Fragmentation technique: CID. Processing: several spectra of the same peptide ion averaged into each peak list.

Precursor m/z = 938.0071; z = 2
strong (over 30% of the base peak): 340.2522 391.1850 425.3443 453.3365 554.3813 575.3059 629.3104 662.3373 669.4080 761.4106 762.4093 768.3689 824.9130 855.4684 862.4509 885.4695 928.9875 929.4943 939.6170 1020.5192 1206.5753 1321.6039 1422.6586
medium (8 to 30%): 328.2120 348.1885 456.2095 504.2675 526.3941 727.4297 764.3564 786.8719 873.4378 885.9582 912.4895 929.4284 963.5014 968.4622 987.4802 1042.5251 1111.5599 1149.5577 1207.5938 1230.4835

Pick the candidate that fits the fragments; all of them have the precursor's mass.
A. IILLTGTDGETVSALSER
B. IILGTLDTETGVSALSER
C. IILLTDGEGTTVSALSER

Answer: C, IILLTDGEGTTVSALSER. Count the b and y ions that match: 13 for A, 9 for B and 20 for C.

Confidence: confident
Fragment matches: 340.2522 is b3 | 391.1850 is y3 | 425.3443 is a4 | 453.3365 is b4 | 504.2675 is y4 | 526.3941 is a5 | 554.3813 is b5 | 575.3059 is y5 | 662.3373 is y6 | 669.4080 is b6 | 761.4106 is y7 | 768.3689 is y15^2 | 824.9130 is y16^2 | 855.4684 is b8 | 862.4509 is y8 | 912.4895 is b9 | 928.9875 is precursor-H2O^2 | 929.4943 is precursor-H2O^2 isotope | 963.5014 is y9 | 1020.5192 is y10 | 1149.5577 is y11 | 1206.5753 is y12 | 1207.5938 is y12 isotope | 1321.6039 is y13 | 1422.6586 is y14